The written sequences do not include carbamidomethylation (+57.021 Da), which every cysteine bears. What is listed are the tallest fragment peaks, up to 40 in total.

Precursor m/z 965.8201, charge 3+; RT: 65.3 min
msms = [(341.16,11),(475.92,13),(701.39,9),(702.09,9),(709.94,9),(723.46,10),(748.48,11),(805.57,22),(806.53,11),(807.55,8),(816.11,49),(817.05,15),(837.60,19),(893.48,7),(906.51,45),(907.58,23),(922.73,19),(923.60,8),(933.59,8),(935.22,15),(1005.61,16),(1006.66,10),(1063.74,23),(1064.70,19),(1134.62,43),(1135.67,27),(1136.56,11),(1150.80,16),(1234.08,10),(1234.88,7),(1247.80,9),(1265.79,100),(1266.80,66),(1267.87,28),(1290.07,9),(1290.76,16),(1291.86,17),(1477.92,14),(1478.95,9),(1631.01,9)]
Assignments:
y6 748.48
y7 +G 805.57
y8 +T 906.51
y9 +V 1005.61
y10 +E 1134.62
y12 +GV 1290.76
y13 2+ +Q 709.94
y15 +PD 1631.01
y15 2+ 816.11
b6 723.46
b7 +N 837.60
b8 2+ +L 475.92
b9 +L 1063.74
b10 +S 1150.80
b11 +D 1265.79
b13 +PD 1477.92
b24 3+ 893.48
b8-NH3 933.59
b11-H2O 1247.80
a8 922.73
y7 isotope 806.53
y8 isotope 907.58
y9 isotope 1006.66
b9 isotope 1064.70
y10 isotope 1135.67
b11 isotope 1266.80
b13 isotope 1478.95
Candidates: {"RPQELVNLLSDPDQGVEVTGHYETAK": "confident"}
Modifications: none | Elemental formula: C125H199N35O44 | Bond coverage: 14 of 25 | Neutral mass: 2894.438 Da

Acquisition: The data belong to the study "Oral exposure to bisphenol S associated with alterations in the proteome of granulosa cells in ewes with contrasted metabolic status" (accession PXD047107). The sample derives from Ovis aries. Enzymatic digestion was performed using trypsin. Mass spectrometer: LTQ Orbitrap Velos. Fragments were measured at unit resolution, so match them within 0.5 m/z.